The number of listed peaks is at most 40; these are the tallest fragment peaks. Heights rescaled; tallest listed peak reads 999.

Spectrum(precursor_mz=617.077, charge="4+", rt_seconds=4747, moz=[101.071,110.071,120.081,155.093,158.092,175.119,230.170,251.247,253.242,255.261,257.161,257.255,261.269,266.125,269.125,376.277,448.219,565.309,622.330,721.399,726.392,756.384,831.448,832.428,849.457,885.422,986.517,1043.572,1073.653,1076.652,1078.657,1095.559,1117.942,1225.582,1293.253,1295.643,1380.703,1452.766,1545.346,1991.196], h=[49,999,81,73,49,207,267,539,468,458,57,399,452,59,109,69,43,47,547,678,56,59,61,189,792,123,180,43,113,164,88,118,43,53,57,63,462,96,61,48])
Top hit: (+229.16)-ENSGREPLPGNVHQVGSGFVR
Confidence: strong, 90%
Calculated mass: 2464.2774 Da
Bond coverage: 7 of 20
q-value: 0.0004
Protein: Protein phosphatase 1 regulatory subunit 32 (MGAL_10B083336, A0A8B6DUH0)
Protein positions: 86-106
Species: Mytilus galloprovincialis
Residues whose order the peaks leave open: E1-N11, S17-V20
Fragment ions: Imm-Q at 101.071, Imm-H at 110.071, Imm-F at 120.081, y1-NH3 at 158.092, y1 at 175.119, whole tag at 230.170, y2-NH3 at 257.161, internal HQ at 266.125, internal PGN at 269.125, y5 at 565.309, y6 at 622.330, y7 at 721.399, b5-NH3 at 756.384, y8-H2O at 831.448, y8-NH3 at 832.428, y8 at 849.457, b6-NH3 at 885.422, y9 at 986.517, b8-NH3 at 1095.559, b11 at 1380.703

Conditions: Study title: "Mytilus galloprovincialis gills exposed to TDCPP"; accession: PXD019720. Species: Mytilus galloprovincialis. Sample conditions: run type: fraction series; material: gills; mixed conditions: control, solvent control (acetone) and TDCPP 10 µg/L at 7 and 28 days; extract: high pH reversed-phase peptide fraction; fraction: fraction 6. The sample was digested using trypsin. Tandem mass spectra were obtained on LTQ Orbitrap Elite.